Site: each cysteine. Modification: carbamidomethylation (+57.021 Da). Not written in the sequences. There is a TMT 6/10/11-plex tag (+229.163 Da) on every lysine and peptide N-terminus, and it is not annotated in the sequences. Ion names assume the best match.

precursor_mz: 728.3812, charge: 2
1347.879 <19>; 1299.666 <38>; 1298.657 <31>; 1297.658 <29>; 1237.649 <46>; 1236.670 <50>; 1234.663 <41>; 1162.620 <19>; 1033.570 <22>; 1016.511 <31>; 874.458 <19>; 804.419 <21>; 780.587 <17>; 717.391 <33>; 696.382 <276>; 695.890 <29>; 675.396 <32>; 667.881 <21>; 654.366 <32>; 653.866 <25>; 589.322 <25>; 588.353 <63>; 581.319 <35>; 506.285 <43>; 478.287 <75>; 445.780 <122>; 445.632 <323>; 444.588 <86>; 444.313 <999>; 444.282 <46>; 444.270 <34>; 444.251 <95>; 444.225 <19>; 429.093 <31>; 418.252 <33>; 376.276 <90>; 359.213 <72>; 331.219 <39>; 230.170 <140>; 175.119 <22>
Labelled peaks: 376.276 is y1, 588.353 is y3, 675.396 is y4, 359.213 is b1, 506.285 is b2, 589.322 is b3-CH4SO, 331.219 is a1, 478.287 is a2, 696.382 is p-CH4SO^2, 230.170 is tag ion
Rank 1: EFM(+15.99)QSPDK (prob. 90%)
Modified residues: oxidation on M3; Elemental formula: C58[13C]8H104N12[15N]2O20S; Share of listed intensity explained: 27%; Backbone bonds with an ion: 5 of 7; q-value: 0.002; From protein: Proton-activated chloride channel (Pacc1, Q66H28); Residues: 209-216; Stretches of unproven order: M3-Q4, P6-D7

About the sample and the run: Organism(s): Rattus norvegicus. Conditions of this sample: strain: INS-1E; material: cell lysate; medium: Krebs-Ringer bicarbonate HEPES buffer; multiplexed conditions: high glucose 16.7 mM and low glucose 2.5 mM at 5, 30 and 60 min. Cleaved with trypsin. The instrument was LTQ Orbitrap Elite.